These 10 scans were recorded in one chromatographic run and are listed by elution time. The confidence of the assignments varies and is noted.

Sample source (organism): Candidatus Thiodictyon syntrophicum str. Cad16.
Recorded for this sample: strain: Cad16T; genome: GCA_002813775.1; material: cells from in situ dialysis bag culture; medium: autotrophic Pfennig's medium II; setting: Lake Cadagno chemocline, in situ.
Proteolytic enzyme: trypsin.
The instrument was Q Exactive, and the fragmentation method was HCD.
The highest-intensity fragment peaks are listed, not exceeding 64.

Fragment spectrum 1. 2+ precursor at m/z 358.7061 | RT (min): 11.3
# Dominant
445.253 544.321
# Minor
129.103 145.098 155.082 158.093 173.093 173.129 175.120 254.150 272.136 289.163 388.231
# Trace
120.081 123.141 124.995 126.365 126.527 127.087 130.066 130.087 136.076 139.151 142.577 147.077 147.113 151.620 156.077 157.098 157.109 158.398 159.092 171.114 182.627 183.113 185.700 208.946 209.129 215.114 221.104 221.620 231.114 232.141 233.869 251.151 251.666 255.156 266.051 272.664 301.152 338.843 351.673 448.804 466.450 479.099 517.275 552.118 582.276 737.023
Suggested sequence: unassigned

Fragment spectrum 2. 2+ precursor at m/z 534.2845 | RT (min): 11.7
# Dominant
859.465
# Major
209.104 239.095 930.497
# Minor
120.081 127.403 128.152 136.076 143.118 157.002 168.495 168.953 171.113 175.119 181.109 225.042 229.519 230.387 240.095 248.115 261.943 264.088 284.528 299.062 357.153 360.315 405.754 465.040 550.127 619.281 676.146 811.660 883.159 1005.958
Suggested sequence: HAGASVELQR - medium, 65%; or other - very low, 35%
Peaks accounted for: {"y8+": 859.465, "b2+": 209.104, "y9+": 930.497, "a2+": 181.109, "y1+": 175.119, "b3-H2O+": 248.115}

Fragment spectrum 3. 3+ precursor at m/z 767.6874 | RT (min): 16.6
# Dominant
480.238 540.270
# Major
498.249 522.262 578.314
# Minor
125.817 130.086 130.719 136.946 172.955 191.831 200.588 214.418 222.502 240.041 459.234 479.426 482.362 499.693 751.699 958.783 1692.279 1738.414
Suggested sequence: no reliable match

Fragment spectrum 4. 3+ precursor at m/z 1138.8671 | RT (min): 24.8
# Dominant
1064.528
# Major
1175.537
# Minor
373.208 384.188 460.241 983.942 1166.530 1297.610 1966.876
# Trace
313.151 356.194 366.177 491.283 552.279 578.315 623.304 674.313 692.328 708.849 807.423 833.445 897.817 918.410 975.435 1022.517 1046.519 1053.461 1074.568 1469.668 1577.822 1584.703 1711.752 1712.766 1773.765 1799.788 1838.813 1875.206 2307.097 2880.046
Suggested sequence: no reliable match

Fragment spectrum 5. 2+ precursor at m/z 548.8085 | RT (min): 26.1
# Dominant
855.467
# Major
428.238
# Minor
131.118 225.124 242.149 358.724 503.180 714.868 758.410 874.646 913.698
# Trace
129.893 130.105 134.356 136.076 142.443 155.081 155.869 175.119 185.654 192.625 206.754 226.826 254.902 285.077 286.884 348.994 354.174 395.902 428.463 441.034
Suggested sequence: LQPGAQEVVR - low, 60%; or other - low, 40%
Peaks accounted for: {"y8+": 855.467, "y8++": 428.238, "b2+": 242.149, "y7+": 758.410, "b2-NH3+": 225.124, "int. QPGA": 354.174, "int. PG": 155.081, "y1+": 175.119}

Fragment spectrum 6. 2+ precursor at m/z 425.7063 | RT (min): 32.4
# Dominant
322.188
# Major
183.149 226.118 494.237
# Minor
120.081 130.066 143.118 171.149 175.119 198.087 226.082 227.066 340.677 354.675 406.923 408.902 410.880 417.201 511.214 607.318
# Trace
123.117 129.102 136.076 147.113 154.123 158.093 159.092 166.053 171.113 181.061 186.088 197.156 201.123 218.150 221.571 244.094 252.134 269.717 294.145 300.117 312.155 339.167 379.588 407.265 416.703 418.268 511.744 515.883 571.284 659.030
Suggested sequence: QDIGDFR - low, 60%; or other - low, 40%
Peaks accounted for: {"y2+": 322.188, "y4+": 494.237, "b2-H2O+": 226.082, "b5-H2O+": 511.214, "y5+": 607.318, "y1+": 175.119, "int. IG-CO": 143.118, "immonium F": 120.081, "b2-NH3+": 227.066, "parent-H2O++": 416.703, "b2+": 244.094, "y1-NH3+": 158.093, "b3-H2O+": 339.167, "int. IG": 171.113}

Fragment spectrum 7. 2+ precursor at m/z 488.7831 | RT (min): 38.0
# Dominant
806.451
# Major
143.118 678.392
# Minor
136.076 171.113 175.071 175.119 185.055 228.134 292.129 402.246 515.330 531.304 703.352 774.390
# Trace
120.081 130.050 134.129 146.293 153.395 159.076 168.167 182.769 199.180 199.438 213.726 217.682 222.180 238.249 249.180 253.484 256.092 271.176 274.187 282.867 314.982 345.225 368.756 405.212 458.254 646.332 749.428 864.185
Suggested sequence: unknown
Some peaks fit a peptide that may have been co-isolated: DSAGDWAVR [z=2] - y1+ 175.119, y2+ 274.187, y3+ 345.225, y4+ 531.304, y5+ 646.332, y6+ 703.352, y7+ 774.390

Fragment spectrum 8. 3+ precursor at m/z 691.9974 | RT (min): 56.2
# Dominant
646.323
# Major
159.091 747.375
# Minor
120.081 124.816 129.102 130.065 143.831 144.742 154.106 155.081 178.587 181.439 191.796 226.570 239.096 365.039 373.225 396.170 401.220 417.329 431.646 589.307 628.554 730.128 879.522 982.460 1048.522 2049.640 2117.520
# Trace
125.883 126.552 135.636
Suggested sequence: SDQYGRVFTSWTGGGAAASR - low, 60%; or other - low, 40%
Peaks accounted for: {"y8+": 646.323, "y9+": 747.375, "immonium W": 159.091, "y7+": 589.307, "immonium F": 120.081}

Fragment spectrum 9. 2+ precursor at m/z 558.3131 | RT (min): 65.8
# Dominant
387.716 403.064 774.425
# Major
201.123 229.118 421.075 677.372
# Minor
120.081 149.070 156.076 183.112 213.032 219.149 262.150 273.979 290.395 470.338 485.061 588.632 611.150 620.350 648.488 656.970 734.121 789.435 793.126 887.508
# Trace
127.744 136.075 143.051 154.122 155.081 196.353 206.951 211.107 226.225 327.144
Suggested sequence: EVLPGFQIGR - fairly high, 85%; or other - very low, 15%
Peaks accounted for: {"y7+": 774.425, "y7++": 387.716, "b2+": 229.118, "a2+": 201.123, "y6+": 677.372, "y8+": 887.508, "immonium F": 120.081, "y5+": 620.350, "int. PG": 155.081, "b2-H2O+": 211.107}

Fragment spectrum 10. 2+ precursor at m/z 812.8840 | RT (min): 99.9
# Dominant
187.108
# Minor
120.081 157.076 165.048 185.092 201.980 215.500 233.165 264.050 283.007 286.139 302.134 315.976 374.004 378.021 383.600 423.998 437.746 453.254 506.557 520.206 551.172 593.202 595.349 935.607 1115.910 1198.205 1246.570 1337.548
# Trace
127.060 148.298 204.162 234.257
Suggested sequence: unknown